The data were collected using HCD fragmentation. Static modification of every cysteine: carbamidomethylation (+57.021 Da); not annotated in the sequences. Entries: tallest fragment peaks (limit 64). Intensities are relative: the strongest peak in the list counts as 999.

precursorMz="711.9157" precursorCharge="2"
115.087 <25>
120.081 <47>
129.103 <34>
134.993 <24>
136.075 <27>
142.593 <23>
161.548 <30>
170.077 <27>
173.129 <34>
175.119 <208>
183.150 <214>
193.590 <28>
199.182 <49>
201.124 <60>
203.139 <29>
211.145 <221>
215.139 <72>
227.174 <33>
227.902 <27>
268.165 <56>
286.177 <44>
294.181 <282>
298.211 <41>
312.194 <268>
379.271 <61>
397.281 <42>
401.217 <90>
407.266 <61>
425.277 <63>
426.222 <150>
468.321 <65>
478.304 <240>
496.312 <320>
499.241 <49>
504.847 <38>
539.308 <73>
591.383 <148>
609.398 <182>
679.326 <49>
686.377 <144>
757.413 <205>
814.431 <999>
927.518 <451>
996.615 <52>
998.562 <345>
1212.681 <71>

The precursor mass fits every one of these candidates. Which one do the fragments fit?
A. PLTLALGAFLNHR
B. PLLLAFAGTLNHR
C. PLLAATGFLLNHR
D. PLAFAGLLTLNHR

Option A.

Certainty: 99%
Fragment ions:
- imm F, 120.08
- y1, 175.12
- a2, 183.15
- b2, 211.15
- LT internal, 215.14
- TLA-H2O internal, 268.17
- TLA internal, 286.18
- b3-H2O, 294.18
- LAL internal, 298.21
- b3, 312.19
- a4, 397.28
- b4-H2O, 407.27
- b4, 425.28
- y3, 426.22
- a5, 468.32
- b5-H2O, 478.30
- b5, 496.31
- y4, 539.31
- b6-H2O, 591.38
- b6, 609.40
- y5, 686.38
- y6, 757.41
- y7, 814.43
- y8, 927.52
- y9, 998.56
- y11, 1212.68